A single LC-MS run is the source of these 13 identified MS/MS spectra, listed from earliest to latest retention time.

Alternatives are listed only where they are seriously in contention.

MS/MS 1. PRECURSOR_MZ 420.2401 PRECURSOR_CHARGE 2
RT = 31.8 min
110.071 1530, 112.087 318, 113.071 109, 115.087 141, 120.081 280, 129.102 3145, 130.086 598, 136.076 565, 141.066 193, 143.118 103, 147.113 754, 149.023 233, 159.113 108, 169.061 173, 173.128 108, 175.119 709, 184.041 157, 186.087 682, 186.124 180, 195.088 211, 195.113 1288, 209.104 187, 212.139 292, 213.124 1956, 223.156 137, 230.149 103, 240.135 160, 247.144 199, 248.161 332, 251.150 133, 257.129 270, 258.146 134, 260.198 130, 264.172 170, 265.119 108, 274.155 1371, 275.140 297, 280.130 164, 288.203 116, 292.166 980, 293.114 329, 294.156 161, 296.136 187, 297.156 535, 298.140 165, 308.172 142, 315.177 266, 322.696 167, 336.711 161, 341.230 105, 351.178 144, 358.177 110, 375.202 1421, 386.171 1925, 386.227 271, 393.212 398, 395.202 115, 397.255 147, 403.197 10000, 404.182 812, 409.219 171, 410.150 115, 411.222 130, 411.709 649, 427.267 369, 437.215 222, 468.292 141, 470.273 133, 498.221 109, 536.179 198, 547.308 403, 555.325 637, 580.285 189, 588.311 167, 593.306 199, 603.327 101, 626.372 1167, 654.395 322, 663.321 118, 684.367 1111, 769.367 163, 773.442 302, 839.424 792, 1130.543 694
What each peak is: y1 +K = 147.113, y2 +I = 260.198, y3 +H = 397.255, y4 +A = 468.292, y5 +S = 555.325, y6 +V = 654.395, b2 +AN = 186.087, b6 = 580.285, y1-H2O = 129.102, y1-NH3 = 130.086, b2-NH3 = 169.061, Imm-H = 110.071
Rank 1: ANVSAHIK
Est. probability: 0.90

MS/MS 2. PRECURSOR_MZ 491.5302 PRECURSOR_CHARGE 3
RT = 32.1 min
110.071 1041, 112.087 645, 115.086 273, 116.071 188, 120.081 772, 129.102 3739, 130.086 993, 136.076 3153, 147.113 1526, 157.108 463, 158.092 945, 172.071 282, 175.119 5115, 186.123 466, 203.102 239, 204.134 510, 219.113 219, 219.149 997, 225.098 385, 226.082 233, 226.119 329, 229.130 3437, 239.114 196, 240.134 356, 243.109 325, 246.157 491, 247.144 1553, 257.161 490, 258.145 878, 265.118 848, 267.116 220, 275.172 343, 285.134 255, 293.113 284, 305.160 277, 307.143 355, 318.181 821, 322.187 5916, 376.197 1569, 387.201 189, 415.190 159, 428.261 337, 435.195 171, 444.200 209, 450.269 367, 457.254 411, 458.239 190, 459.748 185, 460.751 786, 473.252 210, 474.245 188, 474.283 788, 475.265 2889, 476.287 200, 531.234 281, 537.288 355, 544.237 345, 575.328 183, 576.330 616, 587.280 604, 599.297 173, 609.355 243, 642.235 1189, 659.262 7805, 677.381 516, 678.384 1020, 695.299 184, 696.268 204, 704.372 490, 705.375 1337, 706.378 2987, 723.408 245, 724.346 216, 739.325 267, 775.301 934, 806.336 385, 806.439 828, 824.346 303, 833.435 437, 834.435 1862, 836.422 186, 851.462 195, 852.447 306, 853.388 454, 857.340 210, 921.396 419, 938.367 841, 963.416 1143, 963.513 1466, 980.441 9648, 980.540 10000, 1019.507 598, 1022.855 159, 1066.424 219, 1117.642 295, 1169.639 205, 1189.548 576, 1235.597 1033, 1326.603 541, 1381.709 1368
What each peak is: y1 +K = 147.113, y2 +C[+57.0215] = 307.143, y3 +H = 444.200, y4 +S = 531.234, y6 +DE = 775.301, y7 +Y = 938.367, y9 +GA = 1066.424, b2 +YE = 293.113, y1-H2O = 129.102, y1-NH3 = 130.086, a2 = 265.118, Imm-H = 110.071, Imm-Y = 136.076
Rank 1: YENGAYDESHC[+57.0215]K
Est. probability: 0.90

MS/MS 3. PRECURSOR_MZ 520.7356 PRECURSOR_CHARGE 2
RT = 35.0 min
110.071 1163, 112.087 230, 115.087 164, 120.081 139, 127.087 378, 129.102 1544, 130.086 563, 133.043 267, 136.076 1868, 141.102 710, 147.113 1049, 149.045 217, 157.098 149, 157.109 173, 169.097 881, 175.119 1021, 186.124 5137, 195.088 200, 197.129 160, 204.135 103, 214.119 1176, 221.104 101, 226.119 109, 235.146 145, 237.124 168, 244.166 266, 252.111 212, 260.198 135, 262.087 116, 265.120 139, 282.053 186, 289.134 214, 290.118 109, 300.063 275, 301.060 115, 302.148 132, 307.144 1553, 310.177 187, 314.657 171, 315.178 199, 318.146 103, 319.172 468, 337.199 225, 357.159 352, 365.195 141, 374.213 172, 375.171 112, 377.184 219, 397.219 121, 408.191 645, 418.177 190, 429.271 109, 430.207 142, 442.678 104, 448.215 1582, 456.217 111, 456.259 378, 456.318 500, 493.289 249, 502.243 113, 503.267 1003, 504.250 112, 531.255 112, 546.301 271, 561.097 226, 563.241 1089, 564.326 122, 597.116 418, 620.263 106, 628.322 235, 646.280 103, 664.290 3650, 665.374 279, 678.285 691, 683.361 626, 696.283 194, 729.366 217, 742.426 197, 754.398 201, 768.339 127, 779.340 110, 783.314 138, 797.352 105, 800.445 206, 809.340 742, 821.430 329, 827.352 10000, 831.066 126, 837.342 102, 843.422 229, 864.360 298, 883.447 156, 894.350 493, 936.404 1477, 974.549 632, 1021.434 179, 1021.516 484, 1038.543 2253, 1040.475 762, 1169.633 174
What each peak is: y1 +R = 175.119, y3 +SG = 319.172, y4 +E = 448.215, y5 +D = 563.241, y6 +T = 664.290, y7 +Y = 827.352, b2 +NV = 214.119, b3 +Y = 377.184, y1-H2O = 157.109, y3-NH3 = 302.148, y4-H2O = 430.207, y6-H2O = 646.280, a2 = 186.124, int YT-CO = 237.124, int YT = 265.120, Imm-R-NH3 = 112.087, Imm-Y = 136.076
Rank 1: NVYTDESGR
Est. probability: 0.98

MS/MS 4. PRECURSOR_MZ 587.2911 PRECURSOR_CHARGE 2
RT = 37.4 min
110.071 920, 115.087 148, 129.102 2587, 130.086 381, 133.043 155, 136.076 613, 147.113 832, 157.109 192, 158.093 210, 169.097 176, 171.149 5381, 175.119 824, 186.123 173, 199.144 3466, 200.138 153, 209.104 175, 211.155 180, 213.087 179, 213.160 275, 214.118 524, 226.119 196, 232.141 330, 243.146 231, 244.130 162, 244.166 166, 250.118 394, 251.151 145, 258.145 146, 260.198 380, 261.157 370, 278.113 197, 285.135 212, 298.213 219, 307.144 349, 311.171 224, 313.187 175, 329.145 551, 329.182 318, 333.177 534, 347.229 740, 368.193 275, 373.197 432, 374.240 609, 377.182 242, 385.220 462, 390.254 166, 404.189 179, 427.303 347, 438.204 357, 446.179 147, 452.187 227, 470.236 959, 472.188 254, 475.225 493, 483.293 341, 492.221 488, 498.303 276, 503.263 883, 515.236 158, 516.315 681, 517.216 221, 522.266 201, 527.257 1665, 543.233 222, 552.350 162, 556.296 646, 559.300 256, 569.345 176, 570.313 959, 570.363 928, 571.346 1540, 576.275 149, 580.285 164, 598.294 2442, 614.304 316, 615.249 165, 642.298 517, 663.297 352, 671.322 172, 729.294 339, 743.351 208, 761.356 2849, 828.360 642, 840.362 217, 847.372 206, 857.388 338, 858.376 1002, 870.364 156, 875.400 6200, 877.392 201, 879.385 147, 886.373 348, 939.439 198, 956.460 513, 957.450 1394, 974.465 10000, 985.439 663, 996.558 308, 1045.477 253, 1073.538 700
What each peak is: y1 +K = 147.113, y2 +C[+57.0215] = 307.144, y4 +PV = 503.263, y5 +C[+57.0215] = 663.297, y7 +DV = 877.392, y9 +AP = 1045.477, b2 +KA = 200.138, b6 = 671.322, y1-H2O = 129.102, y1-NH3 = 130.086, Imm-C(cam) = 133.043
Rank 1: KAPDVC[+57.0215]PVC[+57.0215]K
Est. probability: 0.90
Probably mixed in: VVVNYAGHGEK [z=2] - b2 = 199.144, b3 = 298.213, y3 = 333.177, y4 = 470.236, y5 = 527.257, y6 = 598.294, y7 = 761.356, y8 = 875.400, y9 = 974.465, y10 = 1073.538

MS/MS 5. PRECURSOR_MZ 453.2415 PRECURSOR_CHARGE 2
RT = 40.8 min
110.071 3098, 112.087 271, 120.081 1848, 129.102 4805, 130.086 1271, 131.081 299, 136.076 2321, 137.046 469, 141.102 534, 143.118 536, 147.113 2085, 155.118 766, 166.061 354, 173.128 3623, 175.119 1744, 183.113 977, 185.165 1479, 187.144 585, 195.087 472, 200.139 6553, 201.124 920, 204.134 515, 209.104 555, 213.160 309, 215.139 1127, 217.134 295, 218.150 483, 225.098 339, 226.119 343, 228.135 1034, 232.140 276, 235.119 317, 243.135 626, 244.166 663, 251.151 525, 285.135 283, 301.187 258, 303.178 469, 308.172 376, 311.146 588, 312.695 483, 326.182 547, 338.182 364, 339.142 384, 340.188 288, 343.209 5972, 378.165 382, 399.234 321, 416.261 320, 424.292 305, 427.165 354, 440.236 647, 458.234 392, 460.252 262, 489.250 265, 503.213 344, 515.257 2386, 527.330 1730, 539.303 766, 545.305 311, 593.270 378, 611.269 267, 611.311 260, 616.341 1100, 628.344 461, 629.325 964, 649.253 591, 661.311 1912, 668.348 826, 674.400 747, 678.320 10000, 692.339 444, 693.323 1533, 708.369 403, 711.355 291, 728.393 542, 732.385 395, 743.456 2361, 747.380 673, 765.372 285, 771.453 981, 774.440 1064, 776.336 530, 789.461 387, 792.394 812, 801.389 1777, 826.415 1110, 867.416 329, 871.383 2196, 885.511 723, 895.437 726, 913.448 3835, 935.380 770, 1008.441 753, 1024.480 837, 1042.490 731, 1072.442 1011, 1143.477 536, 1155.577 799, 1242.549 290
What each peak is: y1 +K = 147.113, y2 +G = 204.134, y6 = 693.323, y7 +V = 792.394, b2 +IV = 213.160, y1-H2O = 129.102, y1-NH3 = 130.086, y6-CH4SO = 629.325, y7-CH4SO = 728.393, a2 = 185.165
Rank 1: IVDNLM[+15.9949]GK
Est. probability: 0.90

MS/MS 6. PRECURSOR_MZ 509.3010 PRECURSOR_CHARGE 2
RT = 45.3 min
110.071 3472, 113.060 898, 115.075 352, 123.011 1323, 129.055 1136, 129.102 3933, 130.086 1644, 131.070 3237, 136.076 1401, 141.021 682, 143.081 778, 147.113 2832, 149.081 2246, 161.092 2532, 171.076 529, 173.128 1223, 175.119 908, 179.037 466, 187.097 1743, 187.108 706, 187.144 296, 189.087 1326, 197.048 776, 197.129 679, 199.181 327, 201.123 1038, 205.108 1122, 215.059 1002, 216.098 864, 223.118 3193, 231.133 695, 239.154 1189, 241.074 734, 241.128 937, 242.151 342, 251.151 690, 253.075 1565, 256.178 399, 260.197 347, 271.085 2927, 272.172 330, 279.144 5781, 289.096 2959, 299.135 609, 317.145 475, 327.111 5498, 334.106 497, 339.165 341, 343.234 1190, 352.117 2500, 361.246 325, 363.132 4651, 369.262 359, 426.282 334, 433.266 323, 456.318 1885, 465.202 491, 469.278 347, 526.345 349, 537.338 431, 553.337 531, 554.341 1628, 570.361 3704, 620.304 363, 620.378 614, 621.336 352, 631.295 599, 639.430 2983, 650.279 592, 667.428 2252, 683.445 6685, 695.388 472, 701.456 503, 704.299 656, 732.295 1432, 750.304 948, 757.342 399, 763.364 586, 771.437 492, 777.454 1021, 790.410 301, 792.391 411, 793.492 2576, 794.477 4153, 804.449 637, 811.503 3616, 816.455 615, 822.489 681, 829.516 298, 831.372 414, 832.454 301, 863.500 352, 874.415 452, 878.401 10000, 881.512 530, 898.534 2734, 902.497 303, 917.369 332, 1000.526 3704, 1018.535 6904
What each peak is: y1 +K = 147.113, y2 +L = 260.197, y3 +T = 361.246, y6 +LNL = 701.456, y7 +Q = 829.516, b2 +TS = 189.087, b3 +Q = 317.145, y1-H2O = 129.102, y1-NH3 = 130.086, y3-H2O = 343.234, y4-H2O = 456.318, y5-H2O = 570.361, y6-H2O = 683.445, y7-H2O = 811.503, y8-H2O = 898.534, b2-H2O = 171.076, b3-H2O = 299.135, a2 = 161.092, int QLNL = 469.278
Rank 1: TSQLNLTLK
Est. probability: 0.99

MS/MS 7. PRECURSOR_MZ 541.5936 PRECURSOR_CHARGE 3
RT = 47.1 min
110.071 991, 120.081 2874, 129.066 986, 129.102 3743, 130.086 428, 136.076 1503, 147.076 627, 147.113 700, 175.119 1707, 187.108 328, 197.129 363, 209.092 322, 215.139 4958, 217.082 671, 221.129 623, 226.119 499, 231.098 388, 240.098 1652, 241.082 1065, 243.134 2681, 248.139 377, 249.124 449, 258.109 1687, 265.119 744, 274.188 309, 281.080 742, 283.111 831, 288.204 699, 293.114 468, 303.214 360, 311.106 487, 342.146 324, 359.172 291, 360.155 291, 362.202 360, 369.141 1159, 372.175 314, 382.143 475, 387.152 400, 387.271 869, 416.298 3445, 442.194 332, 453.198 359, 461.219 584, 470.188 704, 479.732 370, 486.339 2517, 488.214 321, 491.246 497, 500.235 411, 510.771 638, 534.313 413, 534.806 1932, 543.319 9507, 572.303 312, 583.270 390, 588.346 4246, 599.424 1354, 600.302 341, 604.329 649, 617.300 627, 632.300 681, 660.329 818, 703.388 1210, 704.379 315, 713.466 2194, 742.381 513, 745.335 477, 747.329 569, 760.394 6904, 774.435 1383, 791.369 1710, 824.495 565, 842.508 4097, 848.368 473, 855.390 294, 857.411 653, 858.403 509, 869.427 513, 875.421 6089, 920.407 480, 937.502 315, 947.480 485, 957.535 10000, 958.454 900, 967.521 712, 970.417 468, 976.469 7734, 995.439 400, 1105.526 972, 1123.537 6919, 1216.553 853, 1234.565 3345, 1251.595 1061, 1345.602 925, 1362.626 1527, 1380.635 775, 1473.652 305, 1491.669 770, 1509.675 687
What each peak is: y1 +K = 147.113, y2 +R = 303.214, y3 +L = 416.298, y5 +GD = 588.346, y7 +GD = 760.394, y8 +D = 875.421, y9 +T = 976.469, y10 +F = 1123.537, y11 +Q = 1251.595, y12 +E = 1380.635, y13 +E = 1509.675, b2 +LE = 243.134, b3 +E = 372.175, b4 +Q = 500.235, b8 = 920.407, y1-H2O = 129.102, y1-NH3 = 130.086, y7-H2O = 742.381, y8-H2O = 857.411, y9-H2O = 958.454, y9-H2O^2 = 479.732, y10-H2O = 1105.526, y11-NH3 = 1234.565, y11-H2O^2 = 617.300, y12-H2O = 1362.626, y13-H2O = 1491.669, a2 = 215.139, int TD = 217.082, int FT-CO = 221.129, int EQ-H2O = 240.098, int FT = 249.124, int EQ = 258.109, int EEQ-H2O = 369.141, int EEQ = 387.152, Imm-F = 120.081
Rank 1: LEEQFTDGDGDLRK
Est. probability: 0.99

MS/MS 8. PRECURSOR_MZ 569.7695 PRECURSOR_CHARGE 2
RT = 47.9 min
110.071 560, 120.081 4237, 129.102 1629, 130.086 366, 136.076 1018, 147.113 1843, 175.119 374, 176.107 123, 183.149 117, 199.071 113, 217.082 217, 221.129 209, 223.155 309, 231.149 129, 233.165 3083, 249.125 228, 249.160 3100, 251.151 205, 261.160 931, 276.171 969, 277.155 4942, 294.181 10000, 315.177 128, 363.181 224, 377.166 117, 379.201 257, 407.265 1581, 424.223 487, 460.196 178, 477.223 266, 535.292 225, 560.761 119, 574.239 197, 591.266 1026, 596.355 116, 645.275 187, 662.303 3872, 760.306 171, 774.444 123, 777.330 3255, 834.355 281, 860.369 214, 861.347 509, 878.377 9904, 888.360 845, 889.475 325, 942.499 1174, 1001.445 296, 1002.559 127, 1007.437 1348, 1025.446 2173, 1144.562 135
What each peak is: y1 +R = 175.119, y3 +GM = 363.181, y4 +N = 477.223, y5 +N = 591.266, y7 +DA = 777.330, y8 +T = 878.377, y9 +F = 1025.446, b2 +LF = 261.160, y4-NH3 = 460.196, y5-NH3 = 574.239, y6-NH3 = 645.275, y7-NH3 = 760.306, y8-H2O = 860.369, y8-NH3 = 861.347, y9-H2O = 1007.437, a2 = 233.165, p-H2O^2 = 560.761, int TD-H2O = 199.071, int TD = 217.082, int FT-CO = 221.129, int FT = 249.125, Imm-F = 120.081
Rank 1: LFTDANNGMR
Est. probability: 0.99

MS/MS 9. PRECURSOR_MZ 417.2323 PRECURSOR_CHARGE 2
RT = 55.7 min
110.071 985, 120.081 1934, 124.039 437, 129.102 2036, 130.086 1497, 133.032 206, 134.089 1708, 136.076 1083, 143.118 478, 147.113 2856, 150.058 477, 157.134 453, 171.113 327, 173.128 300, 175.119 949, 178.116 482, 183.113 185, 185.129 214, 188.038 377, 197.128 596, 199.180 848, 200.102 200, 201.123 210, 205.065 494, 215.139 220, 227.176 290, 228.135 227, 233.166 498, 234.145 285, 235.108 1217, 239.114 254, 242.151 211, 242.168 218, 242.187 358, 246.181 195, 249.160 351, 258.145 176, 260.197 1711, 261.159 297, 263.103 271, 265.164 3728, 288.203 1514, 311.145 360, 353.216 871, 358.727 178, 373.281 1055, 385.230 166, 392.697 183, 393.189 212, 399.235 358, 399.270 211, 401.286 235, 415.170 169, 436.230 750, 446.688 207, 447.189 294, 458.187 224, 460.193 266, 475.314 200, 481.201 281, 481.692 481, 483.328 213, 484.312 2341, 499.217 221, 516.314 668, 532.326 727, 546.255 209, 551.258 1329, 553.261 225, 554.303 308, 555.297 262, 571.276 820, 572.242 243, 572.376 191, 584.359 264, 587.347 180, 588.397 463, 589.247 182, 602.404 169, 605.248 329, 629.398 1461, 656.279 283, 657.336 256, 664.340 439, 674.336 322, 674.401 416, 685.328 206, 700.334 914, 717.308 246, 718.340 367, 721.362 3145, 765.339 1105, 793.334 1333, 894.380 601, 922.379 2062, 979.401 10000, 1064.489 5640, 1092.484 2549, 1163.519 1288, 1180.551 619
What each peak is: y1 +R = 175.119, y2 +L = 288.203, y4 +LD = 516.314, y5 +I = 629.398, b2 +GM[+15.9949] = 205.065, b5 +ILD = 546.255, p-CH4SO^2 = 385.230
Rank 1: GM[+15.9949]ILDLR
Est. probability: 0.85

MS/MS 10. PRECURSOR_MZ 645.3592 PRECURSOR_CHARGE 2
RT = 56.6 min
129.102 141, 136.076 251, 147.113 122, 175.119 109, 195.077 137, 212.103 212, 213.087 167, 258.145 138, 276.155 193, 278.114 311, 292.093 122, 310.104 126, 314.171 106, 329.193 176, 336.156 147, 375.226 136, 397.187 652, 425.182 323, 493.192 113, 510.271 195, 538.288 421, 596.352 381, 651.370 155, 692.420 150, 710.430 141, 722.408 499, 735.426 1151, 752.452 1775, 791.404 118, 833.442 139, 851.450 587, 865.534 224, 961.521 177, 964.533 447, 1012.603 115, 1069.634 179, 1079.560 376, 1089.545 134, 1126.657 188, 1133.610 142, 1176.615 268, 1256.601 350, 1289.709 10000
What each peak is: y1 +R = 175.119, y3 +PG = 329.193, y7 = 752.452, y8 +I = 865.534, y9 +F = 1012.603, y10 +G = 1069.634, y11 +G = 1126.657, b3 +YGG = 278.114, b4 +F = 425.182, b9 = 961.521, y7-NH3 = 735.426, a4 = 397.187, p = 1289.709, Imm-Y = 136.076
Rank 1: YGGFIPGLRPGR
Est. probability: 0.99

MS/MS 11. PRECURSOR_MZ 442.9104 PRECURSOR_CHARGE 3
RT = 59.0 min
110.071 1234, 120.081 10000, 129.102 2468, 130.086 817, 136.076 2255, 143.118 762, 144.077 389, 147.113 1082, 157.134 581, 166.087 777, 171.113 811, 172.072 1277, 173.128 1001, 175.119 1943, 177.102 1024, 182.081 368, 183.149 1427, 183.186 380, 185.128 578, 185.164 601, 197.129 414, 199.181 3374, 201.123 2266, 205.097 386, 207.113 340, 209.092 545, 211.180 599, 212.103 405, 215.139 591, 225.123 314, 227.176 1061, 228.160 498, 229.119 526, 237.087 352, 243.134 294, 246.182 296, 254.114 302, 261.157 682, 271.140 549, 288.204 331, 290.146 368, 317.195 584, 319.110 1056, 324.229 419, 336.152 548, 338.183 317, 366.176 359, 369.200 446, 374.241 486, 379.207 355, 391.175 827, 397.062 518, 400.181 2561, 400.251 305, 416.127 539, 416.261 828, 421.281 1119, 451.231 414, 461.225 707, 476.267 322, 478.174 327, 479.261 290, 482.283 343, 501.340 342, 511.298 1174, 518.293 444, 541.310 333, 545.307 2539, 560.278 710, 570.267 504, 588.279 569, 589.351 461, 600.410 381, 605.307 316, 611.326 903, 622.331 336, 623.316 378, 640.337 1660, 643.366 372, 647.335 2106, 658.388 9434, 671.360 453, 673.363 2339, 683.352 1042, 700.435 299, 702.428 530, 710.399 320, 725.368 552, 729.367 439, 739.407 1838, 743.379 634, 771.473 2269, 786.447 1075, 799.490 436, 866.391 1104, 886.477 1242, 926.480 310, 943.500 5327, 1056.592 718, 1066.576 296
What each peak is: y1 +K = 147.113, y2 +N = 261.157, y3 +L = 374.241, y4 +H = 511.298, y5 +E = 640.337, y6 +V = 739.407, y7 +F = 886.477, y8 +G = 943.500, y9 +I = 1056.592, b2 +NG = 172.072, b3 +V = 271.140, b10 = 1066.576, y1-H2O = 129.102, y1-NH3 = 130.086, y5-H2O = 622.331, y5-NH3 = 623.316, y8-NH3 = 926.480, b3-NH3 = 254.114, a2 = 144.077, int VEH = 366.176, int VEHL = 479.261, Imm-H = 110.071, Imm-F = 120.081
Rank 1: NGVIGFVEHLNK
Est. probability: 0.99

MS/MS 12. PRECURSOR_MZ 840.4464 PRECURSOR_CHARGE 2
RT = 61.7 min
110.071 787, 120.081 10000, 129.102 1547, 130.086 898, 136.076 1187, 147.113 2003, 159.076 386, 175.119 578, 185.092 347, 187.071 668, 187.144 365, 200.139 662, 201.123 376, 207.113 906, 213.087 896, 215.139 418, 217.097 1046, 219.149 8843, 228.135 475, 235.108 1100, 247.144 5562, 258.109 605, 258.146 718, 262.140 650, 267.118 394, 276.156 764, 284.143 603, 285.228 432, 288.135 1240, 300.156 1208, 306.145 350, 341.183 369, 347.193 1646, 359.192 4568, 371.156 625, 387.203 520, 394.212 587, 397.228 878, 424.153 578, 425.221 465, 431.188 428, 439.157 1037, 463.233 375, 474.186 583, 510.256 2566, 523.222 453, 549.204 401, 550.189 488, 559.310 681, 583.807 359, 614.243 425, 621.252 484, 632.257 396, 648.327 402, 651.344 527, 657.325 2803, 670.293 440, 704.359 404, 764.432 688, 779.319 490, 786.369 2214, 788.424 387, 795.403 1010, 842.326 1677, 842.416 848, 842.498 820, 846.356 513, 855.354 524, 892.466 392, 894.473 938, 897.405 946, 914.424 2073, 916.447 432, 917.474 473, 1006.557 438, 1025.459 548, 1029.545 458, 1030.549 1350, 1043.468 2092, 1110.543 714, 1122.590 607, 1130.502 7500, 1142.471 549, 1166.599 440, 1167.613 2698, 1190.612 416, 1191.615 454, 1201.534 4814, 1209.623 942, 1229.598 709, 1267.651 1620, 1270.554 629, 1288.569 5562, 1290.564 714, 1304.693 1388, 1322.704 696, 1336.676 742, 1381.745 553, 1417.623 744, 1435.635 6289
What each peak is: y1 +K = 147.113, y2 +D = 262.140, y3 +P = 359.192, y5 +SL = 559.310, y7^2 +LD = 394.212, y9 +LE = 1029.545, y10 +H = 1166.599, y10^2 = 583.807, y11 +T = 1267.651, b2 +GE = 187.071, b3 +I = 300.156, b6 +LTH = 651.344, b7 +L = 764.432, b9 +EL = 1006.557, y1-H2O = 129.102, y1-NH3 = 130.086, y3-H2O = 341.183, b11-H2O = 1190.612, a2 = 159.076, Imm-H = 110.071, b11-H2O+i = 1191.615
Rank 1: GEILTHLELDSLPDK
Est. probability: 0.90

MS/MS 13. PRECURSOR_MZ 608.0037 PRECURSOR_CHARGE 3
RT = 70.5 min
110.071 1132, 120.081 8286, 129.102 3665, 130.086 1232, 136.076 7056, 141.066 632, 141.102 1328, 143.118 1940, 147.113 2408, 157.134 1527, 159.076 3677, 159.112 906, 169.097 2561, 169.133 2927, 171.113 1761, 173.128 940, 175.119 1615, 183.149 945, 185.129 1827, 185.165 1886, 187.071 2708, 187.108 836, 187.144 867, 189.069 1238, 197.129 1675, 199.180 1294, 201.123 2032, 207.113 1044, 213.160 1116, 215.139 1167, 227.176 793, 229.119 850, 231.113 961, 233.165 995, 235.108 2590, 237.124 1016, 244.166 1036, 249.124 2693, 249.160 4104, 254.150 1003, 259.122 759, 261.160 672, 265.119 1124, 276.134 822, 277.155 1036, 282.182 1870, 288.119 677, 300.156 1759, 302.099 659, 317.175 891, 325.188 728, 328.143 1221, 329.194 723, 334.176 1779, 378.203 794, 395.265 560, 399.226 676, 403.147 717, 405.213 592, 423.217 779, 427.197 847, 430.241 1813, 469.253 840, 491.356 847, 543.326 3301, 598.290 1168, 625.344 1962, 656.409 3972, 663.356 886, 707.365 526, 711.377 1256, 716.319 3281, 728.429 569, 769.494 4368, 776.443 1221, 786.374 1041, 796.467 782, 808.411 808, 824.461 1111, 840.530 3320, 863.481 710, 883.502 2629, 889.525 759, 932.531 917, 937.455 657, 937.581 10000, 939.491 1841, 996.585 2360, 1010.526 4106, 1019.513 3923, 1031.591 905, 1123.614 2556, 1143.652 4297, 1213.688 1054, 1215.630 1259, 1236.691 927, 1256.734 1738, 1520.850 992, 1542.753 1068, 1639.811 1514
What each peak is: y1 +K = 147.113, y3^2 +VV = 173.128, y7 = 796.467, y8 +S = 883.502, y9 +I = 996.585, y10 +F = 1143.652, y11 +L = 1256.734, y13 +TY = 1520.850, b2 +MG = 189.069, y1-H2O = 129.102, y1-NH3 = 130.086, b7-H2O = 808.411, int LTY = 378.203, Imm-H = 110.071, Imm-F = 120.081, Imm-Y = 136.076
Rank 1: MGLTYLFISHNLSVVK
Est. probability: 0.99
Probably mixed in: DADTGEILADLIEHGQK [z=3] - b2 = 187.071, b3 = 302.099, b4 = 403.147, y4 = 469.253, y5 = 598.290, y6 = 711.377, y7 = 824.461, y8 = 939.491, y9 = 1010.526, y10 = 1123.614, y11 = 1236.691

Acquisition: Protein cleavage by trypsin. The experiment used Orbitrap Exploris 480 as its mass spectrometer.